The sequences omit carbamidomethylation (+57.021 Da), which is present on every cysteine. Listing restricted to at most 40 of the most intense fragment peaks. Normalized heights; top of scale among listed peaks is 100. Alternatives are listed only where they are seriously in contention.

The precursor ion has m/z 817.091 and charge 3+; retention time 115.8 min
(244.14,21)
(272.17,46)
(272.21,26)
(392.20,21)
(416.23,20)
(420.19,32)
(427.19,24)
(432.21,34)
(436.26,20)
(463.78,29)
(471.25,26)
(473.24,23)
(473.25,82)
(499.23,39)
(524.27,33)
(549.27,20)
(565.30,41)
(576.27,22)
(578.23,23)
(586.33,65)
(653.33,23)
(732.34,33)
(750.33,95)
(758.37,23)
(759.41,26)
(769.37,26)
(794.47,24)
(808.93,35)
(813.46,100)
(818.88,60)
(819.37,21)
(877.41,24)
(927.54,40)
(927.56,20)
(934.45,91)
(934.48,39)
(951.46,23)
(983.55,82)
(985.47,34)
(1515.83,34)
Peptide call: TAVFESDIALKAGYGINILGSGPR - high
Modified residues: none; Calculated mass: 2448.3013 Da; Bond coverage: 9 of 23; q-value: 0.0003; Order taken from the database: T1-V3, F4-D7, I8-A9, L10-Y14, N17-I18, S21-R24
Fragment annotation:
ion	m/z
y8	813.46
b7	750.33
b9	934.45
y5	473.25
y10	983.55
y6	586.33
b3	272.17
y11-17(2+)	565.30
y9(2+)	463.78
y4	416.23

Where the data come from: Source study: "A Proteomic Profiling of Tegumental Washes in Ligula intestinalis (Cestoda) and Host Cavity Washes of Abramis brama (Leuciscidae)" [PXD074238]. Recorded for this sample: extract: PBS wash with protease inhibitors. Digestion: trypsin. The mass spectrometer used for acquisition was timsTOF Pro.